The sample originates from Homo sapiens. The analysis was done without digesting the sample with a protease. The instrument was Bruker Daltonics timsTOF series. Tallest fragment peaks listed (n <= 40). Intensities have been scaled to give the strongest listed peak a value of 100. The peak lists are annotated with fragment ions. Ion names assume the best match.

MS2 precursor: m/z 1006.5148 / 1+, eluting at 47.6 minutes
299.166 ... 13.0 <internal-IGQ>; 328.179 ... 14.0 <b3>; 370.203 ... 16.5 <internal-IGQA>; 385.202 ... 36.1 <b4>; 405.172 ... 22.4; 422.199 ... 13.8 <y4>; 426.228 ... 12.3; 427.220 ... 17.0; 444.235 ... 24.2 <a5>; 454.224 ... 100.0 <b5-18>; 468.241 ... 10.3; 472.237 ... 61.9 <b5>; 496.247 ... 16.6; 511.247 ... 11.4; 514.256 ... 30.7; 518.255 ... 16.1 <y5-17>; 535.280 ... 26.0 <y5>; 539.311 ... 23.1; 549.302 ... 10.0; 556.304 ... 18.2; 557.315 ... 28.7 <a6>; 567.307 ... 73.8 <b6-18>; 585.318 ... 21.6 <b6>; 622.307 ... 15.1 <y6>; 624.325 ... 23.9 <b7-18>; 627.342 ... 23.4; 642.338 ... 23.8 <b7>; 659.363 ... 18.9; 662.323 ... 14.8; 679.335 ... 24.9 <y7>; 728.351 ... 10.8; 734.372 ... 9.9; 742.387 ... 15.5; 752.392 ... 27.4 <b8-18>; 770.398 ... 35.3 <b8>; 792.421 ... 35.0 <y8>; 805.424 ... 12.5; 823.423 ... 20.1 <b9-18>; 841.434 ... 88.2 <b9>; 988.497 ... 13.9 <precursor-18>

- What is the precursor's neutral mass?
  1005.508 Da, calculated as (m/z − 1.00728) × 1.

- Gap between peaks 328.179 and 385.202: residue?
  Gap 57.023: glycine (G), residue mass 57.021.

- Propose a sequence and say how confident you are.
  DVIGSIGQAF, firm, 99%

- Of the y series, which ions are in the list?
  y4, y5, y6, y7 and y8.